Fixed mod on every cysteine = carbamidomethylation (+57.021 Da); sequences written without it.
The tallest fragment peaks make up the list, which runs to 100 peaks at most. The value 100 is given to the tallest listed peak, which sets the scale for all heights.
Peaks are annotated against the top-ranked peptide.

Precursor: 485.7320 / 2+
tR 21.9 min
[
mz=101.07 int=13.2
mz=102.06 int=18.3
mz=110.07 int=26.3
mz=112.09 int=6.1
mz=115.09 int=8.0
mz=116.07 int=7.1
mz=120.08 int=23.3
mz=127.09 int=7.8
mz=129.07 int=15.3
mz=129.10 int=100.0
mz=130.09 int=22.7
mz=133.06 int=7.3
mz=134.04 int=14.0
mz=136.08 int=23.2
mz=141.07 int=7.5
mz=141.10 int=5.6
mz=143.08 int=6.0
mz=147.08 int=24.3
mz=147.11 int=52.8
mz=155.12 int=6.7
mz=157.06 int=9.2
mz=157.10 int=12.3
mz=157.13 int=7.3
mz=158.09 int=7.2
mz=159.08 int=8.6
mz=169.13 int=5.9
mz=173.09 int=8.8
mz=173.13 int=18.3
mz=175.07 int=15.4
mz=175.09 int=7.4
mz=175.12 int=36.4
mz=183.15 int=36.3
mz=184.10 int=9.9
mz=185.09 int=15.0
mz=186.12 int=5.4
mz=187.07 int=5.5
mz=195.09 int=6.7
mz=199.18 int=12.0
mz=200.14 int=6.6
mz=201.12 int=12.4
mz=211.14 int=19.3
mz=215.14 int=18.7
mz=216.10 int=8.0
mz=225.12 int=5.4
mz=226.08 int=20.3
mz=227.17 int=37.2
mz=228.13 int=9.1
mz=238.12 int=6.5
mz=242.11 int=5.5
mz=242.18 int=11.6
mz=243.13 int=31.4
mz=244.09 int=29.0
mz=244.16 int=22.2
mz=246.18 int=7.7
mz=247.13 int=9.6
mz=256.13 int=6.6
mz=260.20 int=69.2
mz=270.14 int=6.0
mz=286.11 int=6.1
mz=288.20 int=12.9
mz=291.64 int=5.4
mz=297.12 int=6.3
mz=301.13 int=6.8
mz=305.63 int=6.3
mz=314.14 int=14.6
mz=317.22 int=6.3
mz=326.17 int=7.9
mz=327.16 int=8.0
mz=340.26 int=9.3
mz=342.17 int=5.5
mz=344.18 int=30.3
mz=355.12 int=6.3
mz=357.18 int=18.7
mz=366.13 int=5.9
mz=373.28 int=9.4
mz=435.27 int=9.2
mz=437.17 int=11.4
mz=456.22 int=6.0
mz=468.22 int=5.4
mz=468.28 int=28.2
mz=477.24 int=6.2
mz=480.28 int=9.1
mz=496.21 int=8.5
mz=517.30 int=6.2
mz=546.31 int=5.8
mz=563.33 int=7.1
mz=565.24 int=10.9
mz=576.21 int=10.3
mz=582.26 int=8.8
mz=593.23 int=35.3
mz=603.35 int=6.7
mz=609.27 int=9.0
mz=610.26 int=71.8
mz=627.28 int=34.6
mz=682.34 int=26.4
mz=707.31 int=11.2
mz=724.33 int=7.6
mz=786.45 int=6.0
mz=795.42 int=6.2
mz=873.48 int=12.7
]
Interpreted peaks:
| m/z | ion |
|---|---|
| 101.07 | a2 |
| 129.07 | b2 |
| 134.04 | y1 |
| 200.14 | a3 |
| 228.13 | b3 |
| 247.13 | y2 |
| 326.17 | y3-H2O |
| 342.17 | b4 |
| 344.18 | y3 |
| 456.22 | b5 |
| 496.21 | b6-NH3 |
| 609.27 | b7-H2O |
| 610.26 | b7-NH3 |
| 627.28 | b7 |
| 707.31 | b8-NH3 |
| 724.33 | b8 |
Candidate: AGVNNGNPLD - 0.99
Formula: C39H63N13O16
Calculated monoisotopic mass: 969.4516 Da
Mass error: -2.2 ppm
Explained intensity: 17%
Bond coverage: 7 of 9
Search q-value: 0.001
Specificity: one end was not made by the enzyme

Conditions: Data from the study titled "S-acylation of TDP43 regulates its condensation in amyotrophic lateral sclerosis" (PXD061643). The sample was prepared from Homo sapiens. Sample details: strain: SH-SY5Y; material: cells; genotype: TurboID-TDP43 C244A mutant; extract: streptavidin pull-down. Proteins were proteolysed with trypsin. Fragmentation was carried out by HCD, with Q Exactive as the instrument.